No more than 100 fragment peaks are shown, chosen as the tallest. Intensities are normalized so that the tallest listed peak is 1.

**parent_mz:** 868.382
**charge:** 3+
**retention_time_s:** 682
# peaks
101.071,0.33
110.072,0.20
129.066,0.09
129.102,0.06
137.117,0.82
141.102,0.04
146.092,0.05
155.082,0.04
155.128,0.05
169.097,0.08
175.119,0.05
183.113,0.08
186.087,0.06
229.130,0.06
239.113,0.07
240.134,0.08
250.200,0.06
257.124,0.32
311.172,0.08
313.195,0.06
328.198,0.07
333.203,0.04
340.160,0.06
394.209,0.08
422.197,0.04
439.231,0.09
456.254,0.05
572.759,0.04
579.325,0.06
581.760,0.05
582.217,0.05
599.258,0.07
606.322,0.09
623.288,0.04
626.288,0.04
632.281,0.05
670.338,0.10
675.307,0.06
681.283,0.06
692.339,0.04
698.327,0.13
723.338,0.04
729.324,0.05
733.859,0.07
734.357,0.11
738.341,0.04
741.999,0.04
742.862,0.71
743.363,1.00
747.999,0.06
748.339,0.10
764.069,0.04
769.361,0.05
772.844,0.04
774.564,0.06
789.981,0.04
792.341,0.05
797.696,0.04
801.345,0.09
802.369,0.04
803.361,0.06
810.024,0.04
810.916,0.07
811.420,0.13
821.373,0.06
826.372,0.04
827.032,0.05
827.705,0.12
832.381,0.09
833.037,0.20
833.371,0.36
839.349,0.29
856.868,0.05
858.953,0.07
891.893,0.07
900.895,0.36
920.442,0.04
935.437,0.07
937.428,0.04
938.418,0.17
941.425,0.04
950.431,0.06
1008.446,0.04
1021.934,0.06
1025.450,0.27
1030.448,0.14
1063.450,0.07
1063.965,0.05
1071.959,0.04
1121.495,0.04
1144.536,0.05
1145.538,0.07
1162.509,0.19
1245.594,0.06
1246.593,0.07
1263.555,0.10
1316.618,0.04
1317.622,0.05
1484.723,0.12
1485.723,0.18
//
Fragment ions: {"y1 +R": 175.119, "y4 +C(+57.02)C(+57.02)S": 582.217, "y5 +V": 681.283, "y7 +GT": 839.349, "y8 +V": 938.418, "y9 +S": 1025.450, "y10 +H": 1162.509, "y10^2": 581.760, "y11 +T": 1263.555, "y11^2": 632.281, "y13^2 +GH": 729.324, "y14^2 +S": 772.844, "y15^2 +G": 801.345, "y17^2 +AQ": 900.895, "y18^2 +V": 950.431, "y19^2 +C(+57.02)": 1030.448, "b2 +AG": 129.066, "b3 +Q": 257.124, "b7": 803.361, "b16^2": 833.371, "y10-H2O^2": 572.759, "y15-H2O^2": 792.341, "y16-NH3^2": 856.868, "y17-H2O^2": 891.893, "y18-H2O^2": 941.425, "y19-NH3^2": 1021.934, "b3-H2O": 239.113, "a2": 101.071, "a3": 229.130, "immonium H": 110.072}
Best candidate: AGQVM(+57.02)C(+57.02)VAQGSGHTHSVGTVC(+57.02)C(+57.02)SR (prob. 70%); anything else (prob. 30%)

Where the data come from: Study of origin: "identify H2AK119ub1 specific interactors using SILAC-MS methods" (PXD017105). The biological source of the sample is Homo sapiens. Sample conditions: strain: HEK293T; material: nuclear extract pull-down; extract: mononucleosome pull-down, in-gel digest; bait: H2AK119ub1 mononucleosome and unmodified H2A mononucleosome mixed. The protease used was trypsin. Which instrument and fragmentation? Q Exactive and HCD.